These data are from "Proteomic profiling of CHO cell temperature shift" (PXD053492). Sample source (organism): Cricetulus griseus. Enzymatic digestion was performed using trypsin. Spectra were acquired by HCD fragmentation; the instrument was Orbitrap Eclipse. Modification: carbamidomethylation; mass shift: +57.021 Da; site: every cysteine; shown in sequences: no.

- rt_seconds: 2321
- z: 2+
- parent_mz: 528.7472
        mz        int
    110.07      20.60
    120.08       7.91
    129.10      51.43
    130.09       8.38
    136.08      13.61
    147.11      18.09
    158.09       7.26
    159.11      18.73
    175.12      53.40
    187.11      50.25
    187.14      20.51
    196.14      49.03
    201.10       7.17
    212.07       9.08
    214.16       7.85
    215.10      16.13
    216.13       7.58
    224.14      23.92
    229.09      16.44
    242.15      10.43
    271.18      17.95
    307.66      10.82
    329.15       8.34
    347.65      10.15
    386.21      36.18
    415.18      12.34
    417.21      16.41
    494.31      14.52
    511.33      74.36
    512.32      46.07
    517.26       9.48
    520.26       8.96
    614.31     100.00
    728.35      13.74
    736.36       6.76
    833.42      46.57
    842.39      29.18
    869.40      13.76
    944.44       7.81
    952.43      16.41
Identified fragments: 614.31 y5, 175.12 y1, 187.11 a2, 386.21 y3, 842.39 y7, 215.10 b2, 728.35 y6, 307.66 y5^2, 517.26 y4, 329.15 b3, 158.09 y1-NH3
Ranking:
#1 DVNNPMPNR | high, 99%
Molecular formula: C42H69N15O15S | Calculated mass: 1055.4818 Da | Mass error: -1.9 ppm | Share of listed intensity explained: 36% | Bond coverage: 6 of 8 | Source protein: Polypeptide N-acetylgalactosaminyltransferase (Galnt7, A0A8C2LPC3) | Position in protein: 46-54 | Measured neutral mass: 1055.480 Da